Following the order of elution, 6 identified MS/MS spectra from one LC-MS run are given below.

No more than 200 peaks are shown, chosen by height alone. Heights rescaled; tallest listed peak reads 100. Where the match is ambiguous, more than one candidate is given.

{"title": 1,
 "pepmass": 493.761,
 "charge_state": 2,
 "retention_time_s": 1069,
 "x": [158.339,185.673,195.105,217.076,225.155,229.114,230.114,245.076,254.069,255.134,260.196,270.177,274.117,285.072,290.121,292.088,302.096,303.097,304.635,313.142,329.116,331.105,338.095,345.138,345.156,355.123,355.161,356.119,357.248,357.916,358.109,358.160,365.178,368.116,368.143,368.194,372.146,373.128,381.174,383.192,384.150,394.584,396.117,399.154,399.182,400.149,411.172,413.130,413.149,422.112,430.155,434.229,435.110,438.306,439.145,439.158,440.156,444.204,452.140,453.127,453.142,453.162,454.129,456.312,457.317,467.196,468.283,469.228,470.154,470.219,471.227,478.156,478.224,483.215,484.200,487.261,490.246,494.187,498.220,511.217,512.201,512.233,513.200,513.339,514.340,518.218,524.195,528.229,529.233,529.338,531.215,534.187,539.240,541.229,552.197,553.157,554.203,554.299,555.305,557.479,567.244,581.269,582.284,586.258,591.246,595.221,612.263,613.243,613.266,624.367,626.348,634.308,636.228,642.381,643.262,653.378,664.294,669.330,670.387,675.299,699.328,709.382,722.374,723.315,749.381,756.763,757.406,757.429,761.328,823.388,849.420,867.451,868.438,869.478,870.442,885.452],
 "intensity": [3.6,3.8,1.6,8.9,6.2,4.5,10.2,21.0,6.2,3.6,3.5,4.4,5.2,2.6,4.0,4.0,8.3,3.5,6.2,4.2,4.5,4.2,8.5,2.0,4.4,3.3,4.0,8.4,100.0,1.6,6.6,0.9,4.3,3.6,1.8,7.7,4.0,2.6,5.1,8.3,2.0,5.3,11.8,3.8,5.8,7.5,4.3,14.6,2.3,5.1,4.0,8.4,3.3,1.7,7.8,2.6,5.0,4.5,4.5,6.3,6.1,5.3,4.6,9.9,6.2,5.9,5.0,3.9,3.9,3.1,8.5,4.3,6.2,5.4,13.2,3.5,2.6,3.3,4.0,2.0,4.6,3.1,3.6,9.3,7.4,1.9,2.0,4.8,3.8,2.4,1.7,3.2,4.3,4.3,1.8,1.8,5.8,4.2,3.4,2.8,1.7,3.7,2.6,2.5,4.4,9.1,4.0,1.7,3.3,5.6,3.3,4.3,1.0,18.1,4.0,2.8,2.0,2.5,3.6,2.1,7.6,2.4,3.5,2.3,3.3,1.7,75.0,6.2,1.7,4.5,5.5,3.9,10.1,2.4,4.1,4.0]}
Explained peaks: 230.114 (b2); 260.196 (y2); 302.096 (int(DEG)); 303.097 (int(DEG) M+1); 345.138 (b3); 357.248 (y3); 383.192 (int(EGVP)); 430.155 (int(QDEG)); 434.229 (y8-H2O^2+); 438.306 (y4-H2O); 456.312 (y4); 457.317 (y4 M+1); 513.339 (y5); 612.263 (b6-H2O); 613.243 (b6-NH3); 613.266 (b6-H2O M+1); 624.367 (y6-H2O); 642.381 (y6); 757.406 (y7); 823.388 (b8-NH3); 867.451 (y8-H2O); 868.438 (y8-NH3); 885.452 (y8)
Proposed peptide: TQDEGVPLK [confident]
Calculated monoisotopic mass: 985.5080 Da

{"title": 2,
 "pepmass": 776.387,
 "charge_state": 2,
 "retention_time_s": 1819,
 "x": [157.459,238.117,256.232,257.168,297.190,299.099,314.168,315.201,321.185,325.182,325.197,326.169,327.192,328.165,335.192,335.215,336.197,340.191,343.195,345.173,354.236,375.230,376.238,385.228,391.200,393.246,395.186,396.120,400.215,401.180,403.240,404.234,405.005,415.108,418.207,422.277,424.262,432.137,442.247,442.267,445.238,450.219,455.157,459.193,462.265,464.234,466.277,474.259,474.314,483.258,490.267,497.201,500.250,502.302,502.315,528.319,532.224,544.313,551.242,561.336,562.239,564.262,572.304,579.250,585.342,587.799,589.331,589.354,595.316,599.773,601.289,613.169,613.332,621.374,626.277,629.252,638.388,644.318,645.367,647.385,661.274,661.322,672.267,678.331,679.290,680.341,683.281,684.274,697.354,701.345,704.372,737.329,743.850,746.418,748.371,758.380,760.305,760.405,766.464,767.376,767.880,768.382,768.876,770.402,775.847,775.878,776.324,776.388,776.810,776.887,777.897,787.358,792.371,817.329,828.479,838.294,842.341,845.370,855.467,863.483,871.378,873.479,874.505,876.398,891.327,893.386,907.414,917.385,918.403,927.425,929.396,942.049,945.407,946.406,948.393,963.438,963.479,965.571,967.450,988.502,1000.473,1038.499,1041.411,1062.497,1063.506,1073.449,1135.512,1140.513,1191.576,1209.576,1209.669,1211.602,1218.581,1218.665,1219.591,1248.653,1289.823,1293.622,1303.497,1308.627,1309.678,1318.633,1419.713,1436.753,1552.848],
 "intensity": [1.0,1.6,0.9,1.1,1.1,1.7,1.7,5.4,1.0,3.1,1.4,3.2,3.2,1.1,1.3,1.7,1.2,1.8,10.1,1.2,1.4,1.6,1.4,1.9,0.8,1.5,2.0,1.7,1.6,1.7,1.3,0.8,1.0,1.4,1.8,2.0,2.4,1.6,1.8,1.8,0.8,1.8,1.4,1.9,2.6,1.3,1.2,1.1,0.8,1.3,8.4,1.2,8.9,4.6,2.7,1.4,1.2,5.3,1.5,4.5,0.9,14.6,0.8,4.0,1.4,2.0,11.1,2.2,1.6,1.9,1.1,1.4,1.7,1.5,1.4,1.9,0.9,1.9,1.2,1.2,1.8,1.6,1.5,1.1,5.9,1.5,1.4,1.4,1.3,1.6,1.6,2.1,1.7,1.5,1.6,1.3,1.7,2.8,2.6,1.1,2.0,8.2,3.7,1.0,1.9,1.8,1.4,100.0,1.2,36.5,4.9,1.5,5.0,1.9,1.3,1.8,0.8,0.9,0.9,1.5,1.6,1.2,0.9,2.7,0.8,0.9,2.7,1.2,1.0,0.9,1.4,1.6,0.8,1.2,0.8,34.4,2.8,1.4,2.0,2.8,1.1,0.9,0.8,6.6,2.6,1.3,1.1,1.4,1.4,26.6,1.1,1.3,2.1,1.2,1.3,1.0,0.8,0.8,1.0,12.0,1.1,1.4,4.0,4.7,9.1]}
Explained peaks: 315.201 (a3); 325.182 (b3-H2O); 326.169 (b3-NH3); 335.192 (y3); 343.195 (b3); 418.207 (int(FVGN)); 432.137 (int(DNDS)); 450.219 (y4); 490.267 (b4); 561.336 (a5); 564.262 (y5); 572.304 (b5-NH3); 589.331 (b5); 661.274 (y6-H2O); 679.290 (y6); 760.405 (b7); 767.376 (p-H2O^2+); 767.880 (p-NH3^2+); 776.388 (p^2+); 776.887 (p^2+ M+1); 792.371 (y7); 855.467 (b8-H2O); 873.479 (b8); 946.406 (y9-NH3); 963.438 (y9); 988.502 (b9); 1062.497 (y10); 1063.506 (y10 M+1); 1191.576 (y11-H2O); 1209.576 (y11); 1308.627 (y12); 1419.713 (y13-NH3); 1436.753 (y13)
Proposed peptide: DKVFVGNIDNDSTK [confident]
Calculated monoisotopic mass: 1550.7577 Da

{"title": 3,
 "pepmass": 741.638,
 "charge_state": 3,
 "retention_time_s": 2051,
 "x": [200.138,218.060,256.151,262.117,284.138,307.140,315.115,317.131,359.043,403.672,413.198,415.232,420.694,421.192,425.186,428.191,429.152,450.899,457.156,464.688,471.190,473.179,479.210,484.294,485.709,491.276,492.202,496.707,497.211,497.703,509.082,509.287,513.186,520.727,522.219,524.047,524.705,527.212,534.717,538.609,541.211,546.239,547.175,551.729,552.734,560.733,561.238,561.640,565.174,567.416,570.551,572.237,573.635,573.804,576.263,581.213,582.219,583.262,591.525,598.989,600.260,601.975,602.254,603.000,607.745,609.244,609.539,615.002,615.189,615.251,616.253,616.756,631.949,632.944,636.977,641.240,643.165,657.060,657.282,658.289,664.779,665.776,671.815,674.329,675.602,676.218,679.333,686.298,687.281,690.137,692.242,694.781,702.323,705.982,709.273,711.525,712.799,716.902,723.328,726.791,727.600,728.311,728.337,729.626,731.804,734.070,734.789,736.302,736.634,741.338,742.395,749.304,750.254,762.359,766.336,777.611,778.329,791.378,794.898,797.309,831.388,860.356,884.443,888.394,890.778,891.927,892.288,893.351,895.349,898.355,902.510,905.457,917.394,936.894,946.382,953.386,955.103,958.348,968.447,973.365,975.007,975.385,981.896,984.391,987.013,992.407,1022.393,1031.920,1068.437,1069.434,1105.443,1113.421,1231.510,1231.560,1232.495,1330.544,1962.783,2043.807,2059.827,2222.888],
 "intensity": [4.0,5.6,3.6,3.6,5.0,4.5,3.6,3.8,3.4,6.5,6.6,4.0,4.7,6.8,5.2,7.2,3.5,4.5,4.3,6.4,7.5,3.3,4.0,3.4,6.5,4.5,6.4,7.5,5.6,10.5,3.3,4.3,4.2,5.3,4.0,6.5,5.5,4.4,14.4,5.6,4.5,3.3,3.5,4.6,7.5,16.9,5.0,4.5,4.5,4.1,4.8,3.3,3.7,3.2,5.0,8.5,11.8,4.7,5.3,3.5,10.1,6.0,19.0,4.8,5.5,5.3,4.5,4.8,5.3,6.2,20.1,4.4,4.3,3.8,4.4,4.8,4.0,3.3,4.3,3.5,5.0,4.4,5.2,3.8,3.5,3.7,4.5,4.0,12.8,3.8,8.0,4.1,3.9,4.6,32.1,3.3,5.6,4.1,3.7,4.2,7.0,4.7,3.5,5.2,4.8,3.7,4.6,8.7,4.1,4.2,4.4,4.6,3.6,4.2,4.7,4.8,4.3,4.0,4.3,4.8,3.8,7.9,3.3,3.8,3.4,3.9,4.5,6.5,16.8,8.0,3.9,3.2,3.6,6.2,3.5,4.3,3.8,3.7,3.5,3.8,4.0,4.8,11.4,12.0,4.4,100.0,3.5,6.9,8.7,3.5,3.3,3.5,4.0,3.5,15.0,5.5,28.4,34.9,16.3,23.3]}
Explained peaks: 307.140 (y2); 421.192 (y3); 496.707 (y7^2+); 497.211 (y7^2+ M+1); 560.733 (y8^2+); 561.238 (y8^2+ M+1); 581.213 (y4); 607.745 (b11-NH3^2+); 616.253 (b11^2+); 616.756 (b11^2+ M+1); 664.779 (b12^2+); 687.281 (y17^3+); 692.242 (y5-NH3); 709.273 (y5); 728.311 (b6); 749.304 (b13-NH3^2+); 893.351 (b15-NH3^2+); 895.349 (y6); 953.386 (y15^2+); 973.365 (y16-NH3^2+); 975.385 (y7-NH3); 981.896 (y16^2+); 992.407 (y7); 1231.510 (b11); 1962.783 (y16); 2059.827 (y17); 2222.888 (p)
Proposed peptide: YPGC(+57.02)LHGTC(+57.02)GQPWQC(+57.02)NC(+57.02)K [confident]
Calculated monoisotopic mass: 2221.8914 Da

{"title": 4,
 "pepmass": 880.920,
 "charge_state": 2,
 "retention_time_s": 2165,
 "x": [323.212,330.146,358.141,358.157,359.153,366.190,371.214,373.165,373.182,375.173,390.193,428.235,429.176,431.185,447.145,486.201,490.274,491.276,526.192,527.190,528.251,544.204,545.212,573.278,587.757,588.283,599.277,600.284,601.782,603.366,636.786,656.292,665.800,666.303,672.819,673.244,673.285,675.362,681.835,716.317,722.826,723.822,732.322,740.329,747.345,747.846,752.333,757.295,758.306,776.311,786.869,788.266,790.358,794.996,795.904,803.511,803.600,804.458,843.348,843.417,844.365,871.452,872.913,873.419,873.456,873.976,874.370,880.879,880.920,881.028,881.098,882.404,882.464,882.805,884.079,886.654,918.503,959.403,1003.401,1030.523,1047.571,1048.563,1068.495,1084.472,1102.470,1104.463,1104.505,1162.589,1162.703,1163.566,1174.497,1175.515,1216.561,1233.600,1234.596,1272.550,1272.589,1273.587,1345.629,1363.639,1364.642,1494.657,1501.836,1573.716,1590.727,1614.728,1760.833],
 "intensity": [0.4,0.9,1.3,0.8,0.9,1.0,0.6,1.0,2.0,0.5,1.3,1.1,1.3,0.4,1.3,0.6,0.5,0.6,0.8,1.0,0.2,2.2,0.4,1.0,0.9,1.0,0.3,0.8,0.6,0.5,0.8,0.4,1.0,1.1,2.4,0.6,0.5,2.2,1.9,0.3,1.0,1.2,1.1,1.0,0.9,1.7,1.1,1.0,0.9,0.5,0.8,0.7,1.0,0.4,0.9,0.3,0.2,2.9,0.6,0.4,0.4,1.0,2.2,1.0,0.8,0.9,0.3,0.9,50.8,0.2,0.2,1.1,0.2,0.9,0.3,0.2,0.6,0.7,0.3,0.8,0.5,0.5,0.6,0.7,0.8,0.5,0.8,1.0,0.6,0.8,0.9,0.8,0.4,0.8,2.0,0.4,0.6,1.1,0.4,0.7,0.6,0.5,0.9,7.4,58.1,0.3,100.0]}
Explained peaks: 358.141 (int(PME)); 373.165 (y3-NH3); 390.193 (y3); 528.251 (b5); 544.204 (int(PMEAD)); 545.212 (int(PMEAD) M+1); 573.278 (y10-NH3^2+); 599.277 (b6); 636.786 (b12^2+); 672.819 (y12-H2O^2+); 675.362 (y6); 681.835 (y12^2+); 747.345 (y13^2+); 786.869 (y14-H2O^2+); 843.348 (b8); 843.417 (y15-H2O^2+); 880.920 (p^2+); 918.503 (y8); 1030.523 (y9-NH3); 1216.561 (y11-NH3); 1233.600 (y11); 1272.589 (b12); 1345.629 (y12-NH3); 1573.716 (y14-NH3); 1590.727 (y14); 1614.728 (b15); 1760.833 (p)
Proposed peptide: GLPMEADEDKSVVQDK [probable]
Calculated monoisotopic mass: 1759.8298 Da

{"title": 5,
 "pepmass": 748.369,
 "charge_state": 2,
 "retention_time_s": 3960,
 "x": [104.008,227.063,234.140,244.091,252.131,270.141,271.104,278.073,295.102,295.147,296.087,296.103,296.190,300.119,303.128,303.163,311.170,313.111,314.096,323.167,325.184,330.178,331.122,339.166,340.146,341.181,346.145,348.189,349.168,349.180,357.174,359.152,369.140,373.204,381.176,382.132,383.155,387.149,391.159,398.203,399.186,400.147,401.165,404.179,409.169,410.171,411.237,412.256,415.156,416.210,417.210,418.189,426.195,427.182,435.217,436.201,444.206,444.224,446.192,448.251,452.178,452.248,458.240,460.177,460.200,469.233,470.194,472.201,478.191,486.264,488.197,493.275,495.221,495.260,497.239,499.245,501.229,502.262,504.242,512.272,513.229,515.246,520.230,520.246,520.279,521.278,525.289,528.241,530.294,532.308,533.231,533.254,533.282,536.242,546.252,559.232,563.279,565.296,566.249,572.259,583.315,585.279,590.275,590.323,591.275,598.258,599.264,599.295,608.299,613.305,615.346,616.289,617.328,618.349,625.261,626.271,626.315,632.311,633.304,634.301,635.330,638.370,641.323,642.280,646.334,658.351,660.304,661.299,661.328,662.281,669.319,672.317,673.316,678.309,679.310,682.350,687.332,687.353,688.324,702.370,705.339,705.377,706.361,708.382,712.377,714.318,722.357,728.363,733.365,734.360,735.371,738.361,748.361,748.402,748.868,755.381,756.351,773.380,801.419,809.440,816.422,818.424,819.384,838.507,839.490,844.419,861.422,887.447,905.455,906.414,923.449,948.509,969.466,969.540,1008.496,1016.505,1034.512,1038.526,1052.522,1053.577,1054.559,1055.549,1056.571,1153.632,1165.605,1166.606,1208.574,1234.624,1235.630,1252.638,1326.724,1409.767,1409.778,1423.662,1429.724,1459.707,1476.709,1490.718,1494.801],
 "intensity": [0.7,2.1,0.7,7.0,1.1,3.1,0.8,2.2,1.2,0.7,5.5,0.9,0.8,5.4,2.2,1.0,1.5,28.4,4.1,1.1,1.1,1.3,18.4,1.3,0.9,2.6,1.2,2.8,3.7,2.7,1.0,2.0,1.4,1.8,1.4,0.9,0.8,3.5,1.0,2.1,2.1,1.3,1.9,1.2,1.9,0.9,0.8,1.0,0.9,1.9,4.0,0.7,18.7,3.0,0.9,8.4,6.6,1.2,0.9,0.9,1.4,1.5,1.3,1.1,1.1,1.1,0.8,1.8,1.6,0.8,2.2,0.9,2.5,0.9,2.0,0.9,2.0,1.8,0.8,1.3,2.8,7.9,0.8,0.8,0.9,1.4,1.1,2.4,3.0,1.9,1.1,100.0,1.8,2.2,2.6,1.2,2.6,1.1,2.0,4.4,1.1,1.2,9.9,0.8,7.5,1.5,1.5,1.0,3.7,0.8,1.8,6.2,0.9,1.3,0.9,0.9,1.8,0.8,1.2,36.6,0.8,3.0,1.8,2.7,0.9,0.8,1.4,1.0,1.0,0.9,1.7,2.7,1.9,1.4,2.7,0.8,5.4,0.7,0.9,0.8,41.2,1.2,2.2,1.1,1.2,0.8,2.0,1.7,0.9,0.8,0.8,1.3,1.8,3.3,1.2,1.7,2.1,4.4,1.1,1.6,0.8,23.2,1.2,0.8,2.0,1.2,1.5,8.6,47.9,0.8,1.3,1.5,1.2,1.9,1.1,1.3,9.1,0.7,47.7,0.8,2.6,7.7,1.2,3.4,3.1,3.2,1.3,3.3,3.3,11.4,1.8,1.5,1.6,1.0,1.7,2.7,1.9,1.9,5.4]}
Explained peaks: 227.063 (b2-NH3); 244.091 (b2); 300.119 (int(PSD)); 303.128 (a3); 313.111 (b3-H2O); 314.096 (b3-NH3); 330.178 (int(SLF-H2O)); 331.122 (b3); 348.189 (int(SLF)); 349.168 (y3); 357.174 (int(ATPS)); 373.204 (int(SLAT)); 387.149 (int(PSDS)); 401.165 (int(TPSD)); 416.210 (a4); 418.189 (y4-H2O); 426.195 (b4-H2O); 427.182 (b4-NH3); 436.201 (y4); 444.206 (b4); 444.224 (y9-H2O^2+); 515.246 (y5-H2O); 533.254 (y5); 616.289 (y6-H2O); 634.301 (y6); 678.309 (b6); 687.332 (y7-H2O); 705.339 (y7); 748.361 (p^2+); 748.868 (p^2+ M+1); 773.380 (b7-H2O); 818.424 (y8); 844.419 (b8-H2O); 887.447 (y9-H2O); 905.455 (y9); 1034.512 (y10-H2O); 1052.522 (y10); 1165.605 (y11); 1166.606 (y11 M+1); 1234.624 (y12-H2O); 1235.630 (y12-H2O M+1); 1252.638 (y12)
Proposed peptide: DQSLFSLATPSDSK [confident]
Calculated monoisotopic mass: 1494.7202 Da

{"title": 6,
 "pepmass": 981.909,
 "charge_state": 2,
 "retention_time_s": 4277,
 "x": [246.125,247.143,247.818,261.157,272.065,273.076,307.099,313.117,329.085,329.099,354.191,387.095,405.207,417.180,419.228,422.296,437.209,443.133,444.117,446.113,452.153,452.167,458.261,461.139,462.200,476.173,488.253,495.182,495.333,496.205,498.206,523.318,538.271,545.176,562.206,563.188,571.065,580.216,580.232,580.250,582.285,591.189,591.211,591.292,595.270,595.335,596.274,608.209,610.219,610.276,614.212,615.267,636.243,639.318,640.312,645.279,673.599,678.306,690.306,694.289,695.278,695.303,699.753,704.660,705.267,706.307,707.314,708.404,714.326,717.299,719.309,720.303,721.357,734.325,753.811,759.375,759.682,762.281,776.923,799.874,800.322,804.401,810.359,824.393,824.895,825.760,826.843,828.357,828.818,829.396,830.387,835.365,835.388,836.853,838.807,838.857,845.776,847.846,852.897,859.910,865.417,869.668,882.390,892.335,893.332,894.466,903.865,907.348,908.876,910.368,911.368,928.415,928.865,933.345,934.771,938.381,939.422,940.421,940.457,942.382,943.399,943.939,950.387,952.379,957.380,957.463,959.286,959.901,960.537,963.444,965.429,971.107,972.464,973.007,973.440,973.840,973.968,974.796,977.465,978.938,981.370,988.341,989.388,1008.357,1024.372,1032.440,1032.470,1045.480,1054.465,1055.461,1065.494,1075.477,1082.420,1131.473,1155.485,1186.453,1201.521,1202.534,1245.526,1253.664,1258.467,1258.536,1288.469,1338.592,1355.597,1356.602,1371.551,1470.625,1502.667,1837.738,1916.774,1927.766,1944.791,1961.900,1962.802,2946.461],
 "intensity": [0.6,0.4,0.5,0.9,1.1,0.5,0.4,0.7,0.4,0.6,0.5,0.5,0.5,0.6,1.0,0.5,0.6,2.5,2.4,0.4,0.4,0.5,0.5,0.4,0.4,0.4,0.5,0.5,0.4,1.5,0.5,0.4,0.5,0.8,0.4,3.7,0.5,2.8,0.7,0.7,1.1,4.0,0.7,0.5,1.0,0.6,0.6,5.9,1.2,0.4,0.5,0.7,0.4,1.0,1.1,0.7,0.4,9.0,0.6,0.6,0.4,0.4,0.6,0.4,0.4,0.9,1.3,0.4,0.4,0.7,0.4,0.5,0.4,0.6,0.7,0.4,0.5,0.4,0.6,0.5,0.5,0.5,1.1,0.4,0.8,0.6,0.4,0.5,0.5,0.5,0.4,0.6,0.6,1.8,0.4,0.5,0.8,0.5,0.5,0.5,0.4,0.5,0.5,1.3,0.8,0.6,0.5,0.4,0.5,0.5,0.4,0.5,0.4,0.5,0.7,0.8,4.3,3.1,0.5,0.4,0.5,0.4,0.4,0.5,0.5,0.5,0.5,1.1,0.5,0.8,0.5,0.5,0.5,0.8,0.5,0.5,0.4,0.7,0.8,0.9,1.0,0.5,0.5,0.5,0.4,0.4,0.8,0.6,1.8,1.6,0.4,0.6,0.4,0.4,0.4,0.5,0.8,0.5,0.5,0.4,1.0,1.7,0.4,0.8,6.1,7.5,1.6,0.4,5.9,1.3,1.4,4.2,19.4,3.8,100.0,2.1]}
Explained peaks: 261.157 (y2); 272.065 (b2-NH3); 329.085 (b3-NH3); 419.228 (y4); 443.133 (b4-H2O); 444.117 (b4-NH3); 461.139 (b4); 580.216 (a5); 582.285 (y5); 591.189 (b5-NH3); 608.209 (b5); 639.318 (y6); 678.306 (y12^2+); 705.267 (b6); 717.299 (int(PGFDWN)); 762.281 (b7); 892.335 (b8-NH3); 893.332 (b8-NH3 M+1); 908.876 (y16-H2O^2+); 939.422 (y8); 940.421 (y8 M+1); 1024.372 (b9); 1054.465 (y9); 1055.461 (y9 M+1); 1201.521 (y10); 1202.534 (y10 M+1); 1258.536 (y11); 1338.592 (y12-NH3); 1355.597 (y12); 1356.602 (y12 M+1); 1502.667 (y13); 1962.802 (p)
Proposed peptide: QC(+57.02)GDFPGFDWNGYGTNK [probable]
Calculated monoisotopic mass: 1961.8003 Da

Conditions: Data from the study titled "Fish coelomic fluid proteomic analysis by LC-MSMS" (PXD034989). The protease used was trypsin. The peptides were measured on timsTOF Pro.